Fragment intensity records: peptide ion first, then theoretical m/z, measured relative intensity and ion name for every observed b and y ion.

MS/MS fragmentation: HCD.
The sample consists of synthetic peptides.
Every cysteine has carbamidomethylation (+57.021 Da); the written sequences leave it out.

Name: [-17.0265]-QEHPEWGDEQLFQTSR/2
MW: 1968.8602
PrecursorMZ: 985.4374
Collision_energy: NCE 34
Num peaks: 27
175.119 8 y_1
241.082 1 b_2
262.151 6 y_2
363.199 10 y_3
378.141 100 b_3
475.194 7 b_4
491.257 12 y_4
604.236 32 b_5
638.326 15 y_5
683.823 2 y_11++
751.410 9 y_6
790.315 6 b_6
796.871 7 y_13++
847.337 3 b_7
865.400 2 y_14++
879.468 10 y_7
962.364 5 b_8
1008.511 21 y_8
1091.406 2 b_9
1123.538 7 y_9
1180.559 34 y_10
1219.465 4 b_10
1332.549 2 b_11
1366.639 26 y_11
1479.618 1 b_12
1495.681 9 y_12
1592.734 37 y_13

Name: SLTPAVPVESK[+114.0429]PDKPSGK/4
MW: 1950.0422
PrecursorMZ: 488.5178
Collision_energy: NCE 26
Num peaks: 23
201.123 13 b_2
302.171 9 b_3
364.701 2 y_7++
388.219 6 y_4
461.581 84 y_12+++
470.261 19 b_5
485.769 2 y_8++
494.603 1 y_13+++
516.314 3 y_5
529.285 9 y_9++
550.633 20 y_15+++
569.329 8 b_6
584.316 21 y_16+++
593.807 28 y_10++
643.341 17 y_11++
666.382 2 b_7
691.867 100 y_12++
728.394 14 y_7
741.402 5 y_13++
776.920 6 y_14++
825.446 1 y_15++
1057.564 2 y_9
1186.606 1 y_10

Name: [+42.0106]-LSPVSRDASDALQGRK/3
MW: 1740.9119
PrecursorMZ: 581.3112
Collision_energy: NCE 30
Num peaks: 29
147.113 3 y_1
243.134 14 b_2
244.651 3 y_4++
301.193 10 y_5++
336.711 22 y_6++
360.235 17 y_3
394.225 4 y_7++
437.741 5 y_8++
473.259 6 y_9++
488.294 45 y_4
535.759 1 b_10++
571.278 2 b_11++
601.378 20 y_5
608.823 2 y_11++
652.339 16 y_12++
672.415 12 y_6
701.873 18 y_13++
750.400 100 y_14++
787.442 5 y_7
793.916 59 y_15++
797.415 3 b_7
798.410 3 b_15++
868.452 3 b_8
874.474 2 y_8
945.511 2 y_9
955.484 1 b_9
1070.511 14 b_10
1141.548 10 b_11
1254.632 1 b_12

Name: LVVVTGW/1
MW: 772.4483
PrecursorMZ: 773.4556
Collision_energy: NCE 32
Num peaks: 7
205.097 16 y_1
213.160 79 b_2
262.119 26 y_2
312.228 100 b_3
363.166 22 y_3
411.297 10 b_4
462.235 9 y_4

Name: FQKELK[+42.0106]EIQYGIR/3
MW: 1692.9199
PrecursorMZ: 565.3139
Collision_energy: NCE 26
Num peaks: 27
175.119 8 y_1
254.648 3 y_4++
276.134 22 b_2
288.203 2 y_2
318.677 8 y_5++
345.224 34 y_3
375.219 7 y_6++
404.229 2 b_3
408.734 21 b_6++
473.256 52 b_7++
508.288 82 y_4
524.793 8 y_8++
529.798 14 b_8++
533.272 6 b_4
593.827 9 b_9++
636.346 100 y_5
646.356 11 b_5
675.359 2 b_10++
709.904 55 y_11++
749.430 38 y_6
773.933 12 y_12++
816.461 16 b_6
878.473 34 y_7
945.504 44 b_7
1048.579 2 y_8
1058.588 9 b_8
1186.647 2 b_9

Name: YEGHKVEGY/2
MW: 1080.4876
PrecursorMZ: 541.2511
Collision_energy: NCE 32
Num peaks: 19
182.081 87 y_1
239.103 61 y_2
293.113 52 b_2
350.135 18 b_3
357.682 4 b_6++
366.687 18 y_6++
395.198 60 y_7++
422.203 11 b_7++
450.714 54 b_8++
459.719 41 y_8++
487.194 16 b_4
595.309 53 y_5
615.289 26 b_5
714.357 24 b_6
732.367 26 y_6
789.389 100 y_7
843.400 31 b_7
900.421 34 b_8
918.432 32 y_8

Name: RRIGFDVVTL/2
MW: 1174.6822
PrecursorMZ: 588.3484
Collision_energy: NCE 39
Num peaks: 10
132.102 5 y_1
233.150 10 y_2
373.209 100 b_6++
422.743 12 b_7++
472.277 7 b_8++
522.801 2 b_9++
630.383 1 b_5
745.410 5 b_6
844.479 5 b_7
943.547 2 b_8

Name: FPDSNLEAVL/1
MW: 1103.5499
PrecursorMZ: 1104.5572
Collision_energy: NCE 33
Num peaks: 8
245.128 25 b_2
360.155 50 b_3
447.187 34 b_4
561.230 85 b_5
674.314 100 b_6
803.357 74 b_7
874.394 76 b_8
973.463 27 b_9

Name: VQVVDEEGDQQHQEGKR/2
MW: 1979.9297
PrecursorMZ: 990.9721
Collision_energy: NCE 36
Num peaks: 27
175.119 15 y_1
228.134 100 b_2
303.214 1 y_2
327.203 32 b_3
360.235 18 y_3
426.271 2 b_4
489.278 10 y_4
505.760 2 y_8++
541.298 1 b_5
591.784 3 y_10++
617.337 12 y_5
656.305 2 y_11++
720.827 3 y_12++
754.395 17 y_6
778.340 3 y_13++
827.874 3 y_14++
877.409 3 y_15++
882.454 6 y_7
1010.513 22 y_8
1125.540 4 y_9
1182.561 19 y_10
1311.604 10 y_11
1364.608 1 b_12
1440.646 9 y_12
1555.673 15 y_13
1654.742 9 y_14
1753.810 4 y_15

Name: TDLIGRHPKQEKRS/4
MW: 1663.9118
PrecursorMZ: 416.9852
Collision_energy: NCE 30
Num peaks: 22
106.050 9 y_1
217.082 20 b_2
262.151 1 y_2
291.503 3 y_7+++
324.177 2 y_5++
330.166 3 b_3
388.225 6 y_6++
389.223 1 y_9+++
390.246 10 y_3
408.230 22 y_10+++
436.751 61 y_7++
445.925 44 y_11+++
483.620 100 y_12+++
505.281 3 y_8++
519.289 10 y_4
520.630 1 b_13+++
521.962 95 y_13+++
611.842 46 y_10++
647.347 28 y_5
668.384 39 y_11++
775.442 4 y_6
872.495 3 y_7

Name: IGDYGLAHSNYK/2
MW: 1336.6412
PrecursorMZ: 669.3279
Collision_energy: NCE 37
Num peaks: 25
147.113 33 y_1
171.113 41 b_2
286.140 100 b_3
310.176 30 y_2
360.177 9 y_6++
416.719 6 y_7++
424.219 33 y_3
445.230 15 y_8++
449.203 4 b_4
506.225 16 b_5
511.251 90 y_4
526.762 19 y_9++
584.275 5 y_10++
612.786 12 y_11++
619.309 2 b_6
648.310 75 y_5
719.347 74 y_6
827.405 4 b_8
832.431 20 y_7
889.453 66 y_8
914.437 2 b_9
1028.480 3 b_10
1052.516 20 y_9
1167.543 7 y_10
1224.564 26 y_11

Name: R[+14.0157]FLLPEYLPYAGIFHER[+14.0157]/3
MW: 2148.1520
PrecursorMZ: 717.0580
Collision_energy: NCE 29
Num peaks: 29
189.135 5 y_1
301.656 3 y_4++
318.177 3 y_2
321.210 5 b_5++
385.732 6 b_6++
386.709 4 y_6++
422.227 8 y_7++
455.236 7 y_3
467.263 10 b_7++
503.759 8 y_8++
523.805 5 b_8++
544.361 18 b_4
552.285 90 y_9++
572.332 4 b_9++
602.305 20 y_4
608.827 6 y_10++
715.389 4 y_5
717.893 5 b_12++
770.456 70 b_6
772.410 41 y_6
843.447 38 y_7
916.498 1 b_15++
933.519 73 b_7
1006.510 22 y_8
1046.603 74 b_8
1103.563 100 y_9
1216.647 1 y_10
1306.719 1 b_10
1434.778 2 b_12